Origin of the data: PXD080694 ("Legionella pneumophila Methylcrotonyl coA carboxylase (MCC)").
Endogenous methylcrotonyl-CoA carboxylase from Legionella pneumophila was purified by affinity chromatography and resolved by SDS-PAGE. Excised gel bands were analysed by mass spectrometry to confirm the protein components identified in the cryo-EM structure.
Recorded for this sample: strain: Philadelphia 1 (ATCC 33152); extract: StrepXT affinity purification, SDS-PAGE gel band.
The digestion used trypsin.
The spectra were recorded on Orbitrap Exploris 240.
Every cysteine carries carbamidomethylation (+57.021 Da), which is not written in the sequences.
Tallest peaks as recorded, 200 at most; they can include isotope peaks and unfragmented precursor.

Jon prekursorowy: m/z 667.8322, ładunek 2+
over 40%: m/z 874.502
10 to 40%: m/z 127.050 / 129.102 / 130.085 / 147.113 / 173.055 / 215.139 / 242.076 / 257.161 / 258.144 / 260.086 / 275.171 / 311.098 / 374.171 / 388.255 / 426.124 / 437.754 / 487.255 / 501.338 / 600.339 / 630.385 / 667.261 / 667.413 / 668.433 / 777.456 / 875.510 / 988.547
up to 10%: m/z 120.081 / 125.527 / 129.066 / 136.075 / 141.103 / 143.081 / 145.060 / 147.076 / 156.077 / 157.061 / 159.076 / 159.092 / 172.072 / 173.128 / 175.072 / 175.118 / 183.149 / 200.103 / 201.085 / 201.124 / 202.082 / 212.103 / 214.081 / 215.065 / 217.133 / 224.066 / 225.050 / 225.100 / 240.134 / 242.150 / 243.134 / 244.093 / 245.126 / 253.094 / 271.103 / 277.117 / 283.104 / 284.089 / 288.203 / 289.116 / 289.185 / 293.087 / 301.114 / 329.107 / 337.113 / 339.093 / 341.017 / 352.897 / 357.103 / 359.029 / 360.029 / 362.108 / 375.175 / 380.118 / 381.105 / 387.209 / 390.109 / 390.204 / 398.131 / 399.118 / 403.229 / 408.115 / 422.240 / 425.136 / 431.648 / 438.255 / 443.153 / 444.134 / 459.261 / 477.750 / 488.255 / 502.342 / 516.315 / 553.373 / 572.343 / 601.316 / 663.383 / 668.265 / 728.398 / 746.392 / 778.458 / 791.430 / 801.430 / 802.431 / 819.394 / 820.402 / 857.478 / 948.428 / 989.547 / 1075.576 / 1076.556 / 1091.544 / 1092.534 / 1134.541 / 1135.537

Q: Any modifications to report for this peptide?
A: Negative.

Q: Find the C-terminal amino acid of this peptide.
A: Residue: lysine (K).

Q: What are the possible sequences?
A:
- GDSSNPFELIQK - 0.99

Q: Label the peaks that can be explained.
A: 147.11 y1, 275.17 y2, 388.26 y3, 501.34 y4, 630.39 y5, 777.46 y6, 874.50 y7, 437.75 y7^2, 988.55 y8, 1075.58 y9, 173.06 b2, 260.09 b3, 129.10 y1-18, 130.09 y1-17, 257.16 y2-18, 258.14 y2-17, 857.48 y7-17, 242.08 b3-18, 329.11 b4-18, 443.15 b5-18, 444.13 b5-17, 145.06 a2, 147.08 internal SS-28, 157.06 internal SS-18, 175.07 internal SS, 202.08 internal SN, 212.10 internal NP, 215.14 internal EL-28, 217.13 internal PF-28, 242.15 internal IQ, 243.13 internal EL, 245.13 internal PF, 271.10 internal SSN-18, 277.12 internal FE, 289.12 internal SSN, 374.17 internal PFE, 390.20 internal FEL, 487.26 internal PFEL, 600.34 internal PFELI, 728.40 internal PFELIQ, 120.08 immonium F, 375.18 internal PFE+i, 438.26 y7^2+i, 488.26 internal PFEL+i, 502.34 y4+i, 778.46 y6+i, 875.51 y7+i, 989.55 y8+i